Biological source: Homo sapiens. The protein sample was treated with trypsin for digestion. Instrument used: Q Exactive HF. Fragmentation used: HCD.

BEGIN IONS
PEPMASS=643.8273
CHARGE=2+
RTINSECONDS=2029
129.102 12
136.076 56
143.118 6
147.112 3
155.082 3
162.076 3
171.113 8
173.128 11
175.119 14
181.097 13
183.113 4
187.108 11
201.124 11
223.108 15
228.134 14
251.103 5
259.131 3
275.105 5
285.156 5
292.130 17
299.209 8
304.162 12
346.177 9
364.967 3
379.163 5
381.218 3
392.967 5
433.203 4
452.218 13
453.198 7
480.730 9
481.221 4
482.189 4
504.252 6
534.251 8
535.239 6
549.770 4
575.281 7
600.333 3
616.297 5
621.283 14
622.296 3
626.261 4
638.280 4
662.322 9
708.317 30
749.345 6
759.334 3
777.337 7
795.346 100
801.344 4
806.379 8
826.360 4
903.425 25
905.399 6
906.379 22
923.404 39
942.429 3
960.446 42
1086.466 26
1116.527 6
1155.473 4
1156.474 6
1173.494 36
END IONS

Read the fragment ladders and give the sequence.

The precursor is at m/z 643.8273, its charge is 2+, and its neutral mass is 1285.640 Da.

From the C-terminus, the y series, with water plus one proton (19.018) as its origin:
y1 175.119: +156.101 = R
y(n) 504.252: +329.133 = a gap of unknown composition
y(n) 575.281: +71.029 = A
y(n) 662.322: +87.041 = S
y(n) 749.345: +87.023 = S
y(n) 806.379: +57.034 = G
y(n) 903.425: +97.046 = P
y(n) 960.446: +57.021 = G
y(n) 1116.527: +156.081 = possibly G + V
Whole peptide (MH+) minus the last y ion: 170.12 = possibly A + V, or G + L/I

b ladder, starting at 1.007 for a proton, read from the N-terminus:
b2 171.113: +170.106 = possibly A + V, or G + L/I
b3 228.134: +57.021 = G

Across the two ladders, b 228.134 to the complement of y 960.446: 99.07 = V

Sequence with mass gaps: [gap 170.106]GVGPGSSA[gap 329.133]R.

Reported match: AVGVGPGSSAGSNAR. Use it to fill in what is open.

Gap 170.106 -> AV (170.106)
Gap 329.133 -> GSNA (329.134)
Whole peptide: calculated 1285.637 Da, measured 1285.640.

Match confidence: 99%
Peak labels: 175.119 [y1], 504.252 [y5], 575.281 [y6], 662.322 [y7], 749.345 [y8], 806.379 [y9], 903.425 [y10], 452.218 [y10^2], 960.446 [y11], 480.730 [y11^2], 1116.527 [y13], 171.113 [b2], 228.134 [b3], 942.429 [y11-H2O], 549.770 [y13-H2O^2], 143.118 [a2]